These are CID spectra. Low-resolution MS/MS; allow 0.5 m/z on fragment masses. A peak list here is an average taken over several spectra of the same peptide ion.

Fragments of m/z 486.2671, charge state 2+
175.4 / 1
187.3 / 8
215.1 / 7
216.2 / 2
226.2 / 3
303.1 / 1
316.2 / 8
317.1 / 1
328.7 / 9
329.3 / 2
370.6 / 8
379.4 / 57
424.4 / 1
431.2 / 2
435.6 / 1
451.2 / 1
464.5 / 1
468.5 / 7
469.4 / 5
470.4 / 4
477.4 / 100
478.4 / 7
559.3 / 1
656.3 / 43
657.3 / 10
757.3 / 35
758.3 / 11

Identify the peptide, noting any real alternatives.
  TLTPQQQR - 99%

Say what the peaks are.
a2 = 187.3, b2 = 215.1, y2 = 303.1, b3 = 316.2, y5^2 = 328.7, y6^2 = 379.4, y3 = 431.2, prec-H2O^2 = 477.4, y5 = 656.3, y5 iso1 = 657.3, y6 = 757.3, y6 iso1 = 758.3

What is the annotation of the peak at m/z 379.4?
What appears at m/z 379.4 is y6^2, namely the last 6 residues (TPQQQR), charge 2+.

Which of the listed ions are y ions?
y2, y3, y5 and y6.

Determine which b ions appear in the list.
b2 and b3.

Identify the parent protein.
Phosphate starvation-inducible protein PsiF (psiF, P0AFM4), residues 25 to 32.